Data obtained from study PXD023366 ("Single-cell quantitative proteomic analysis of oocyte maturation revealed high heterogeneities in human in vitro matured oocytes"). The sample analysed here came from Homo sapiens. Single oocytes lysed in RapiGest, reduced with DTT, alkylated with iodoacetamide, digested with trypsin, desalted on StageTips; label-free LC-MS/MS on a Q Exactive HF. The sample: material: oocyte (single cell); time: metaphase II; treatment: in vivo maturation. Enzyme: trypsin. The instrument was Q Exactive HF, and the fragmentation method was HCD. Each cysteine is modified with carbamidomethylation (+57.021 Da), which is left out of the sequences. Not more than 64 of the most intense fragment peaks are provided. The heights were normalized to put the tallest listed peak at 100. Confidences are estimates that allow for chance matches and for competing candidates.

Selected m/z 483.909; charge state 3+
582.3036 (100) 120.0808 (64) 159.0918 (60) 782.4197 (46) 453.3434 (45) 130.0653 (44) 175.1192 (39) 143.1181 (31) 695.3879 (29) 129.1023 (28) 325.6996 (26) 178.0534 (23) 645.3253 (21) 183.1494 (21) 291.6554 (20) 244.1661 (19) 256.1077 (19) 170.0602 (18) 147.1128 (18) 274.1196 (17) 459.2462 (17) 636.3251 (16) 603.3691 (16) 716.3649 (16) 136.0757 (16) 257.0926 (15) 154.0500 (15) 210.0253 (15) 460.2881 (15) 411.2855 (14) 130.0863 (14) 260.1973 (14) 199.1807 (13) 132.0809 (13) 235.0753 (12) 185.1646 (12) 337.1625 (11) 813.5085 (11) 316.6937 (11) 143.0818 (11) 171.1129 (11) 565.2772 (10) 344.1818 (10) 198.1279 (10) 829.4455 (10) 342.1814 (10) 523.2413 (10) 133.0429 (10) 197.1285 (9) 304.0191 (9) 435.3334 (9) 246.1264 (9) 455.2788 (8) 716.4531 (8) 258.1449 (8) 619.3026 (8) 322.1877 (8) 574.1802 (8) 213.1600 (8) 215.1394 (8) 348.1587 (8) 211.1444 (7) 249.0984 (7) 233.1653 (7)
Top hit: SM[Oxidation]LLCLAWFHR
Match probability: 98%
Next best: none close
Modifications: oxidation on M2 | Elemental formula: C66H100N18O15S2 | Theoretical neutral mass: 1448.7057 Da | Intensity explained: 22% | Backbone bonds with an ion: 7 of 10 | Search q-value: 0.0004 | Protein: Oocyte-expressed protein homolog (OOEP, A6NGQ2) | Location: 108-118 | Taxon: Homo sapiens | Order not fixed by the main ion series: S1-M2, L4-C5, F9-H10
Annotation: 175.1192 is y1 | 459.2462 is y3 | 645.3253 is y4 | 716.3649 is y5 | 829.4455 is y6 | 235.0753 is b2 | 348.1587 is b3 | 120.0808 is imm F | 133.0429 is imm C(cam) | 159.0918 is imm W